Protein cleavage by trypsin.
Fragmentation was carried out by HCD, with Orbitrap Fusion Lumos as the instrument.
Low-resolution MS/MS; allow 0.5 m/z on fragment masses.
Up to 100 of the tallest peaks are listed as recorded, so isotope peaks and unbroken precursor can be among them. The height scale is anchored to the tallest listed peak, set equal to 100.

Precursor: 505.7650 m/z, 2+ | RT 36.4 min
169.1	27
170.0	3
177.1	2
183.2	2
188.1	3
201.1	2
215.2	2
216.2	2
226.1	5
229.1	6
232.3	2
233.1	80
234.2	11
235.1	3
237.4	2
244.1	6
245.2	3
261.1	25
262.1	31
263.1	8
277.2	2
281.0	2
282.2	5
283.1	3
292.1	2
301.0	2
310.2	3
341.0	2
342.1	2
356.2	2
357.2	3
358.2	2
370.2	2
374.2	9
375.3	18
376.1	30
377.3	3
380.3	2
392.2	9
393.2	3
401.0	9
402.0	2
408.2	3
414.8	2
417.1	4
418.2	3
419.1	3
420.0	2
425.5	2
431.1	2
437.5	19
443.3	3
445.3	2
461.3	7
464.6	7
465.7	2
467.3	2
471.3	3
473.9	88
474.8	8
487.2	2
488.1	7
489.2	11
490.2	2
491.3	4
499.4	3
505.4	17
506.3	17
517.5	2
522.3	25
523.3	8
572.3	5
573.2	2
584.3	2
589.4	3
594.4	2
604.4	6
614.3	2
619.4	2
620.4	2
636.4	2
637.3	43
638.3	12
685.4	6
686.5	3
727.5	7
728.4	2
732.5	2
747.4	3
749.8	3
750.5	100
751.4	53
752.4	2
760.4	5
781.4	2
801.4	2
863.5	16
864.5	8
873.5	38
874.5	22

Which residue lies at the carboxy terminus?
Lysine (K)

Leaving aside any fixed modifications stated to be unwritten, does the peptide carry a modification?
Yes, record oxidation on M1.

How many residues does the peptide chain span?
The peptide has 8 residues.

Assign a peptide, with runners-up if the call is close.
M[Oxidation]ILDFIDK
Certainty: 99%

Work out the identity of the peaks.
750.5 y6, 233.1 a2, 751.4 y6 iso1, 637.3 y5, 262.1 y2, 376.1 y6 2+, 522.3 y4, 261.1 b2, 375.3 y3, 863.5 y7, 638.3 y5 iso1, 489.2 b4, 374.2 b3, 523.3 y4 iso1, 471.3 b4-H2O, 636.4 b5, 490.2 b4 iso1, 356.2 b3-H2O

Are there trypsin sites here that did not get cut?
None present.

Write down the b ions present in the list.
b2, b3, b4 and b5.

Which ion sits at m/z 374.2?
At m/z 374.2 the ion is b3, which denotes the first 3 residues (MIL), charge 1+.